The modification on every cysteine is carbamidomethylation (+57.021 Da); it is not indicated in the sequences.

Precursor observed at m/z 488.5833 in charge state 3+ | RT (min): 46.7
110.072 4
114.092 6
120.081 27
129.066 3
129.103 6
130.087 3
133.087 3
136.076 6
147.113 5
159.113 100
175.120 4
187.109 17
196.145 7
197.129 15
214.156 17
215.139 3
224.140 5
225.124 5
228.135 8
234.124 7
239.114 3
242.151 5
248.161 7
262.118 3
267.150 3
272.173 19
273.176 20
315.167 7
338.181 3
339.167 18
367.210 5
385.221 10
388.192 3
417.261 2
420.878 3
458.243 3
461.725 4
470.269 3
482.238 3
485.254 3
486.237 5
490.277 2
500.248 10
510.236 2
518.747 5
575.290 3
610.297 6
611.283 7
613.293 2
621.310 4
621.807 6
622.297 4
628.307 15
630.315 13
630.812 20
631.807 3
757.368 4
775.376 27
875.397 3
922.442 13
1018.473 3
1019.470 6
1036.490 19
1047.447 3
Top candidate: SVQINFFQDHTK (confidence 99%)
Elemental formula: C66H98N18O20
Theoretical neutral mass: 1462.7205 Da
Mass error: +5.2 ppm
Source protein: Serine/threonine-protein kinase PLK1 (PLK1, P53350)
Location: 529-540
Measured neutral mass: 1462.728 Da
Residues whose order the peaks leave open: S1-V2
Peak identities: y1 147.113; y2 248.161; y3 385.221; y4 500.248; y5 628.307; y6 775.376; y6++ 388.192; y7 922.442; y7++ 461.725; y8 1036.490; y8++ 518.747; y9++ 575.290; b2 187.109; b3 315.167; y1-H2O 129.103; y1-NH3 130.087; y3-H2O 367.210; y4-H2O 482.238; y5-H2O 610.297; y5-NH3 611.283; y6-H2O 757.368; y8-H2O 1018.473; y8-NH3 1019.470; y8-NH3++ 510.236; y10-H2O++ 630.315; y10-NH3++ 630.812; a2 159.113; int. QI-CO 214.156; int. VQ 228.135; int. NF-CO 234.124; int. HT 239.114; int. QI 242.151; int. NF 262.118; imm. H 110.072; imm. F 120.081

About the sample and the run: Origin (species): Homo sapiens. Dissociation method: HCD.